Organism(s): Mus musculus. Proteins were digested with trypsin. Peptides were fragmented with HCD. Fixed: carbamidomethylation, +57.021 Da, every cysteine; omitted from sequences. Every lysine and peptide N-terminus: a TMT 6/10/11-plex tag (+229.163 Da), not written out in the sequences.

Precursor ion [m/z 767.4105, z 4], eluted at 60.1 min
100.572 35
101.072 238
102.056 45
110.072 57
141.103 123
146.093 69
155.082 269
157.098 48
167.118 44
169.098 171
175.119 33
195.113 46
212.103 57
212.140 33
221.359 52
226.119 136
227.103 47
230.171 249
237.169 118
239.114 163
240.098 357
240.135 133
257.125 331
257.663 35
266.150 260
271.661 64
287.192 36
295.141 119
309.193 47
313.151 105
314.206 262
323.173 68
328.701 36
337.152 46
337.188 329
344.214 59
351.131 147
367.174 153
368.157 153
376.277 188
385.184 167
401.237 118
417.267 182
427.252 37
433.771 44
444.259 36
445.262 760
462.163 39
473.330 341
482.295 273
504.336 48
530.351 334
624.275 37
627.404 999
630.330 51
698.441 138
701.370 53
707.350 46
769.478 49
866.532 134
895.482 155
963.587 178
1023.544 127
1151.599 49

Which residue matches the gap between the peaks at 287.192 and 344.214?
The interval measures 57.022 and matches glycine (G), residue mass 57.021.

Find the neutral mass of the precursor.
3065.613 Da, where the mass equals 4 times (m/z − 1.00728).

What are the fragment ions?
mz,ion
376.28,y(1) +K
473.33,y(2) +P
237.17,y(2)²⁺
530.35,y(3) +G
627.40,y(4) +P
314.21,y(4)²⁺
698.44,y(5) +A
769.48,y(6) +A
866.53,y(7) +P
433.77,y(7)²⁺
963.59,y(8) +P
482.30,y(8)²⁺
287.19,b(1) +G
344.21,b(2) +G
445.26,b(3) +T
895.48,b(7)
1023.54,b(8) +Q
1151.60,b(9) +Q
427.25,b(3)-H2O
417.27,a(3)
141.10,int PA-CO
155.08,int PG
167.12,int PP-CO
169.10,int PA
195.11,int PP
226.12,int PQ
240.14,int PAA
257.13,int QQ
266.15,int PPA
313.15,int PGAS
323.17,int PPQ
337.19,int PPAA
385.18,int QQQ
707.35,int PPQQQQ
101.07,imm Q
230.17,tag ion

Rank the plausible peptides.
GGTPPQQQQQQQQQPGASPPAAPGPK - 99%

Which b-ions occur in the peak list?
b1, b2, b3, b7, b8 and b9.

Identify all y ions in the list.
y1, y2, y3, y4, y5, y6, y7 and y8.

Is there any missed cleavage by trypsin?
No site was missed.